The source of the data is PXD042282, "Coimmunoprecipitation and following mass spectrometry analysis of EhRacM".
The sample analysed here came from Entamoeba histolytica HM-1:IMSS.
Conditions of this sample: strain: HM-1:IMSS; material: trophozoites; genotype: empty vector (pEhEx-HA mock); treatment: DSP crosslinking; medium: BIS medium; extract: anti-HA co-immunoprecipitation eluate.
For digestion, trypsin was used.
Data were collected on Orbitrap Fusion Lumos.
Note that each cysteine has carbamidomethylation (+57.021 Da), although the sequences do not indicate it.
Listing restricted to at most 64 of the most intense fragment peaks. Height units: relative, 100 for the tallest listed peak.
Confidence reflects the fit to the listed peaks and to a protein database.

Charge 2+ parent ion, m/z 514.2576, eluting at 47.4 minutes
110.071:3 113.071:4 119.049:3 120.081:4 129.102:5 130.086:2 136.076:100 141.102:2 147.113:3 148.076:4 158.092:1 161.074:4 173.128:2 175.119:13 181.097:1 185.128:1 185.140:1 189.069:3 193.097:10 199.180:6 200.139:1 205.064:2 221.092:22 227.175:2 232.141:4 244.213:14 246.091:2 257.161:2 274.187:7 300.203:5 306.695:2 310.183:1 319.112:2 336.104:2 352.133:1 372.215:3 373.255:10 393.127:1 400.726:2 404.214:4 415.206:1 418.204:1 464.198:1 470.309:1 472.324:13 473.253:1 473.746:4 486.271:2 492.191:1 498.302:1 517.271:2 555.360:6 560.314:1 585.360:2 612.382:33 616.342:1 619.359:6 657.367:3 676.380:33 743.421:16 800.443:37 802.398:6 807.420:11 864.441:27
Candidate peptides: {"YGMGM(+15.99)VVVR": "very strong"}
Modified residues: oxidation on M5; Elemental formula: C44H74N12O12S2; Calculated monoisotopic mass: 1026.4991 Da; Explained intensity: 78%; Cleavages seen: 8 of 8; Organism: Entamoeba histolytica; Order not fixed by the main ion series: none
Annotation: 175.119 is y(1); 274.187 is y(2); 373.255 is y(3); 472.324 is y(4); 619.359 is y(5); 310.183 is y(5)++; 676.380 is y(6); 807.420 is y(7); 404.214 is y(7)++; 864.441 is y(8); 221.092 is b(2); 352.133 is b(3); 158.092 is y(1)-NH3; 257.161 is y(2)-NH3; 555.360 is y(5)-CH4SO; 612.382 is y(6)-CH4SO; 743.421 is y(7)-CH4SO; 372.215 is y(7)-CH4SO++; 800.443 is y(8)-CH4SO; 492.191 is b(5)-CH4SO; 193.097 is a(2); 161.074 is internal-GM-CO; 189.069 is internal-GM; 205.064 is internal-GM(+15.99); 246.091 is internal-GMG; 336.104 is internal-MGM(+15.99); 393.127 is internal-GMGM(+15.99); 136.076 is immonium Y